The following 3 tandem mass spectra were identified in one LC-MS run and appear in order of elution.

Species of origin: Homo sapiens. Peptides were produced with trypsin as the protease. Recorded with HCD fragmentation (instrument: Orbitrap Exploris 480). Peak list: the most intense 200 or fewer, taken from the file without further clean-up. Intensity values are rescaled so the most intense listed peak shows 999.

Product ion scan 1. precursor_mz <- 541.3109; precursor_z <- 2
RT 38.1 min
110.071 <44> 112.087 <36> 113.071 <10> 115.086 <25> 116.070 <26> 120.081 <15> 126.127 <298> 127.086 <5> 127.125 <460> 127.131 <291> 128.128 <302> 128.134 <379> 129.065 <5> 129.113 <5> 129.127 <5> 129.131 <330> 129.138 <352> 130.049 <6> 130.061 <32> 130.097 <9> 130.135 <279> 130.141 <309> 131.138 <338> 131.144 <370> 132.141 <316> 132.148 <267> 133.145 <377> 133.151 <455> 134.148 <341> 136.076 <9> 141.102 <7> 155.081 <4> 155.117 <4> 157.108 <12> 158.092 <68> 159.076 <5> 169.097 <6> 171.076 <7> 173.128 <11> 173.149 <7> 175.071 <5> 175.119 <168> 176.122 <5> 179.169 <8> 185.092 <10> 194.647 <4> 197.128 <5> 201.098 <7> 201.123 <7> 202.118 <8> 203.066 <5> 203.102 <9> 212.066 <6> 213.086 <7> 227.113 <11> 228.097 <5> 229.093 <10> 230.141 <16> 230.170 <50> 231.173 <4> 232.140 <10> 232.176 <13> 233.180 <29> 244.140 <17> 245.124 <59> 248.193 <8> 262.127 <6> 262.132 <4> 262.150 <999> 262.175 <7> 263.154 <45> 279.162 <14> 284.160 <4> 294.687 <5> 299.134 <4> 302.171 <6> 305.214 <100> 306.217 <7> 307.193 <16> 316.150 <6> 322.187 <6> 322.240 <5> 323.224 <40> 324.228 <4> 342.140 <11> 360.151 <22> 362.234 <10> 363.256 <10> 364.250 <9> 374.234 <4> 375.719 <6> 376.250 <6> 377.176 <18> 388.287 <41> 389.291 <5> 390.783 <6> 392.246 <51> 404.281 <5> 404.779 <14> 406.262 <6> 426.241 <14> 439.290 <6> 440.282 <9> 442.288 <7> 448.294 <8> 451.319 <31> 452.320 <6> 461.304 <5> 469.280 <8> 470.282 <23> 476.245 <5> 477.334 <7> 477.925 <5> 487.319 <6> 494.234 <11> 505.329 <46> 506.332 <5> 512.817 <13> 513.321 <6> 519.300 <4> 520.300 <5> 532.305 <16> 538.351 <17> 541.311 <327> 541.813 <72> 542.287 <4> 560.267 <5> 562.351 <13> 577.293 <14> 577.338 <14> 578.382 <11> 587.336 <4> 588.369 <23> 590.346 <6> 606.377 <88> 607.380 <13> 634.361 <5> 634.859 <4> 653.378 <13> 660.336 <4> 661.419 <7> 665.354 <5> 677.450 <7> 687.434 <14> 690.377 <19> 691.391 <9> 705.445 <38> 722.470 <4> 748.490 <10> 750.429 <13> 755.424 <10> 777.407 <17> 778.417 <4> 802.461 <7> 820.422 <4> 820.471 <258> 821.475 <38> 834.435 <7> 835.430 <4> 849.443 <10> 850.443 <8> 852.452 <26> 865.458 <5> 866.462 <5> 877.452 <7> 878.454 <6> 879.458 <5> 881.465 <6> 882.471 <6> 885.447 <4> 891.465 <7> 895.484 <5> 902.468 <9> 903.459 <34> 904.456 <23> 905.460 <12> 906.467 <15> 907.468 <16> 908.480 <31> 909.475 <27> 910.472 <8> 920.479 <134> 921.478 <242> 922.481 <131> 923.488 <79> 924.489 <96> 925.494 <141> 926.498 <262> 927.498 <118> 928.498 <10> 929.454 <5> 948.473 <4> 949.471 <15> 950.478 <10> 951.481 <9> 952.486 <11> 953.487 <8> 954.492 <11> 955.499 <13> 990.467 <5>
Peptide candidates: {"[TMTpro]-SLTVDSR": "confident"}
Fragment annotation: y1 = 175.119 | y2 = 262.150 | y3 = 377.176 | y4 = 476.245 | y5 = 577.293 | y6 = 690.377 | b1 = 392.246 | b2 = 505.329 | b3 = 606.377 | b4 = 705.445 | b5 = 820.471 | y1-H2O = 157.108 | y1-NH3 = 158.092 | y2-H2O = 244.140 | y2-NH3 = 245.124 | y3-NH3 = 360.151 | y5-NH3 = 560.267 | b2-H2O = 487.319 | b3-H2O = 588.369 | b4-H2O = 687.434 | b5-H2O = 802.461 | a1 = 364.250 | a2 = 477.334 | a3 = 578.382 | a4 = 677.450 | precursor-H2O²⁺ = 532.305 | precursor²⁺ = 541.311 | internal TV-CO = 173.128 | internal DS-CO = 175.071 | internal TV = 201.123 | internal DS = 203.066 | internal TVD = 316.150 | imm. R-NH3 = 112.087 | imm. R = 129.113 | intact tag = 305.214 | tag reporter = 126.127 | tag reporter = 127.125 | tag reporter = 127.131 | tag reporter = 128.128 | tag reporter = 128.134 | tag reporter = 129.127 | tag reporter = 129.131 | tag reporter = 129.138 | tag reporter = 130.135 | tag reporter = 130.141 | tag reporter = 131.138 | tag reporter = 131.144 | tag reporter = 132.141 | tag reporter = 132.148 | tag reporter = 133.145 | tag reporter = 133.151 | tag reporter = 134.148 | y1 isotope = 176.122 | y2 isotope = 263.154 | intact tag isotope = 306.217 | b2 isotope = 506.332 | precursor²⁺ isotope = 541.813 | b3 isotope = 607.380 | b5 isotope = 821.475

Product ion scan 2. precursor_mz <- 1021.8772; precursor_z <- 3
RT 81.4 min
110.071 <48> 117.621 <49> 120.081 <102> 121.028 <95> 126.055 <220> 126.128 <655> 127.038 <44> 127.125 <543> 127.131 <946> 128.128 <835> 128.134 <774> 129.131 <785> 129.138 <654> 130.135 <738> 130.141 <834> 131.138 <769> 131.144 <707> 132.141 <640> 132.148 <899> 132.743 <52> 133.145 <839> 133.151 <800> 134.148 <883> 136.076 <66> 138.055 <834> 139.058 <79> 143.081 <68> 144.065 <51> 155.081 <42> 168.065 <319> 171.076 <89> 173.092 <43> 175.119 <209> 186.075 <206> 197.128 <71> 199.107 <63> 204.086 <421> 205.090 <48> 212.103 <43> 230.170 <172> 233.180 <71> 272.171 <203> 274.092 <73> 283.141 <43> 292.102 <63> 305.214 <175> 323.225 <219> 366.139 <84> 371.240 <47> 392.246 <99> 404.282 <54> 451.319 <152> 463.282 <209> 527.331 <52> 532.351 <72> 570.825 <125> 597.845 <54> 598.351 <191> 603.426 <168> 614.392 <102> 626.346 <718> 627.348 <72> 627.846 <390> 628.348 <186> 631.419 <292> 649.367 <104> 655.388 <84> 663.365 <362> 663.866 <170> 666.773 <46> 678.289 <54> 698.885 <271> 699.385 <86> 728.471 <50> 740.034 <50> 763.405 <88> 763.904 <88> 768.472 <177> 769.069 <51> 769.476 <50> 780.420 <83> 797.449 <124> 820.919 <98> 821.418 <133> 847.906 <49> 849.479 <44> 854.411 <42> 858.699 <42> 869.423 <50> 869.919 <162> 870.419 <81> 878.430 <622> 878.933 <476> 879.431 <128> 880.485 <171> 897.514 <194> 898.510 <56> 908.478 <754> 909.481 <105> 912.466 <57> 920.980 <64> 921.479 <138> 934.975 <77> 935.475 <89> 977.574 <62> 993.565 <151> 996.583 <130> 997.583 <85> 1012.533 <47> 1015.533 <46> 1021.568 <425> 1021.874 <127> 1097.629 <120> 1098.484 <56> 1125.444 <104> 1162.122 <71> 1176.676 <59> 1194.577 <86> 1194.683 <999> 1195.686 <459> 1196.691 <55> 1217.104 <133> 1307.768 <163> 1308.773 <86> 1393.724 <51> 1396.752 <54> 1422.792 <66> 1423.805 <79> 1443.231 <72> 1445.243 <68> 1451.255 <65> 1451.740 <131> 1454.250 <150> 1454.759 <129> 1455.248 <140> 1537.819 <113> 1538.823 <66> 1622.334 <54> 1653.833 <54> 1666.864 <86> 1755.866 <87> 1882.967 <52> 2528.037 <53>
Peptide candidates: {"[TMTpro]-RAVPPNNSNAAEDDLPTVELQGVVPR picked at isotope +1": "confident"}
Fragment annotation: y1 = 175.119 | y2 = 272.171 | y3 = 371.240 | y5 = 527.331 | y6 = 655.388 | y7 = 768.472 | y8 = 897.514 | y9 = 996.583 | y10 = 1097.629 | y11 = 1194.683 | y11²⁺ = 597.845 | y12 = 1307.768 | y13 = 1422.792 | y14 = 1537.819 | y15 = 1666.864 | b2 = 532.351 | b3 = 631.419 | b4 = 728.471 | b8²⁺ = 570.825 | b9²⁺ = 627.846 | b10²⁺ = 663.365 | b11 = 1396.752 | b11²⁺ = 698.885 | b12²⁺ = 763.405 | b13²⁺ = 820.919 | b14 = 1755.866 | b14²⁺ = 878.430 | b15²⁺ = 934.975 | y8-NH3 = 880.485 | y11-H2O = 1176.676 | b3-NH3 = 614.392 | b14-H2O²⁺ = 869.423 | b14-NH3²⁺ = 869.919 | a3 = 603.426 | precursor-H2O³⁺ = 1015.533 | internal AA = 143.081 | internal VP = 197.128 | internal PT = 199.107 | internal PN = 212.103 | intact tag = 305.214 | tag reporter = 126.128 | tag reporter = 127.125 | tag reporter = 127.131 | tag reporter = 128.128 | tag reporter = 128.134 | tag reporter = 129.131 | tag reporter = 129.138 | tag reporter = 130.135 | tag reporter = 130.141 | tag reporter = 131.138 | tag reporter = 131.144 | tag reporter = 132.141 | tag reporter = 132.148 | tag reporter = 133.145 | tag reporter = 133.151 | tag reporter = 134.148 | y11²⁺ isotope = 598.351 | b9²⁺ isotope = 628.348 | b10²⁺ isotope = 663.866 | b11²⁺ isotope = 699.385 | b12²⁺ isotope = 763.904 | y7 isotope = 769.476 | b13²⁺ isotope = 821.418 | b14-NH3²⁺ isotope = 870.419 | b14²⁺ isotope = 878.933 | b14²⁺ 2nd isotope = 879.431 | y8 isotope = 898.510 | b15²⁺ isotope = 935.475 | y9 isotope = 997.583 | y11 isotope = 1195.686 | y11 2nd isotope = 1196.691 | y12 isotope = 1308.773 | y13 isotope = 1423.805 | y14 isotope = 1538.823

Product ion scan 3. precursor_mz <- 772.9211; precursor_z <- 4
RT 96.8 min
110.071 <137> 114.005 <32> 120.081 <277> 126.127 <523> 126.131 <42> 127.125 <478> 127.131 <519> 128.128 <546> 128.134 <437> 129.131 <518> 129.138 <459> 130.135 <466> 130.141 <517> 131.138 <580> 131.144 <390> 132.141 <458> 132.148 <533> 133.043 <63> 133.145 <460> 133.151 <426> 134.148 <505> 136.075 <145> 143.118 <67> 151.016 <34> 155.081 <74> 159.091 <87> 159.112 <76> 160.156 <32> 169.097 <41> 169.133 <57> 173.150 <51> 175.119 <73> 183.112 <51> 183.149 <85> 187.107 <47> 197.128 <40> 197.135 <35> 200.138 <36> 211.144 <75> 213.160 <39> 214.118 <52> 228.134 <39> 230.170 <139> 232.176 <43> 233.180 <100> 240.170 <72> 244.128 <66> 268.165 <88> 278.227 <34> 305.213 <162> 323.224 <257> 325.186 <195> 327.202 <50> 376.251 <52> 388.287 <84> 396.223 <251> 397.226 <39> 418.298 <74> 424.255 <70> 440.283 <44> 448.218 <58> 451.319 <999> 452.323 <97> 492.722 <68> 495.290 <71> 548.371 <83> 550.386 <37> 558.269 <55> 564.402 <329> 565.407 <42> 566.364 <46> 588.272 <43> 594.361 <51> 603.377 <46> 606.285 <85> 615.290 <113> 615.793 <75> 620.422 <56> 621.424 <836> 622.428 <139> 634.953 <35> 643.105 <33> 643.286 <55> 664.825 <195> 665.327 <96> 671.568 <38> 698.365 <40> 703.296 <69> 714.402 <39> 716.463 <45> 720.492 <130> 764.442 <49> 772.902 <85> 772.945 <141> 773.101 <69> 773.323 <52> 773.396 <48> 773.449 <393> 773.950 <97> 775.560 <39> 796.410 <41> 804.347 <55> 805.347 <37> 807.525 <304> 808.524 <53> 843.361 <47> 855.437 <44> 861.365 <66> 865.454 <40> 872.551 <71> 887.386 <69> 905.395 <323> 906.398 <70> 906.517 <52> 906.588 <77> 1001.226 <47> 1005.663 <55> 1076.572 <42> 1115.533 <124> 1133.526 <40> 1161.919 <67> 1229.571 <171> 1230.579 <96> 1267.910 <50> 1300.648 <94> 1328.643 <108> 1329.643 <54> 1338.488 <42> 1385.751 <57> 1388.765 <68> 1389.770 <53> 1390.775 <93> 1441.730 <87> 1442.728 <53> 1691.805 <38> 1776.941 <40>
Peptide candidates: {"SDTQRDTTPLNVLC[Carbamidomethyl]SPGIQVVSVGIK[TMTpro]": "confident"}
Fragment annotation: y1 = 451.319 | y2 = 564.402 | y3 = 621.424 | y4 = 720.492 | y5 = 807.525 | y6 = 906.588 | y7 = 1005.663 | b5 = 588.272 | b6 = 703.296 | b7 = 804.347 | b8 = 905.395 | b10 = 1115.533 | b10²⁺ = 558.269 | b11 = 1229.571 | b11²⁺ = 615.290 | b12 = 1328.643 | b12²⁺ = 664.825 | b13 = 1441.730 | b8-H2O = 887.386 | b9-H2O²⁺ = 492.722 | b11-H2O²⁺ = 606.285 | a12 = 1300.648 | internal PG = 155.081 | internal VS-CO = 159.112 | internal VS-H2O = 169.097 | internal PL-CO = 183.149 | internal VS = 187.107 | internal LN-CO = 200.138 | internal PL = 211.144 | internal VL = 213.160 | internal NV = 214.118 | internal LN = 228.134 | internal SVG = 244.128 | internal PGI = 268.165 | internal PLN = 325.186 | internal LNV = 327.202 | internal PGIQ = 396.223 | internal PLNV = 424.255 | internal LNVL = 440.283 | internal PGIQV = 495.290 | internal PGIQVV = 594.361 | imm. C(cam) = 133.043 | intact tag = 305.213 | tag reporter = 126.127 | tag reporter = 126.131 | tag reporter = 127.125 | tag reporter = 127.131 | tag reporter = 128.128 | tag reporter = 128.134 | tag reporter = 129.131 | tag reporter = 129.138 | tag reporter = 130.135 | tag reporter = 130.141 | tag reporter = 131.138 | tag reporter = 131.144 | tag reporter = 132.141 | tag reporter = 132.148 | tag reporter = 133.145 | tag reporter = 133.151 | tag reporter = 134.148 | internal PGIQ isotope = 397.226 | y1 isotope = 452.323 | y2 isotope = 565.407 | b11²⁺ isotope = 615.793 | y3 isotope = 622.428 | b12²⁺ isotope = 665.327 | b7 isotope = 805.347 | y5 isotope = 808.524 | b8 isotope = 906.398 | b11 isotope = 1230.579 | b12 isotope = 1329.643 | b13 isotope = 1442.728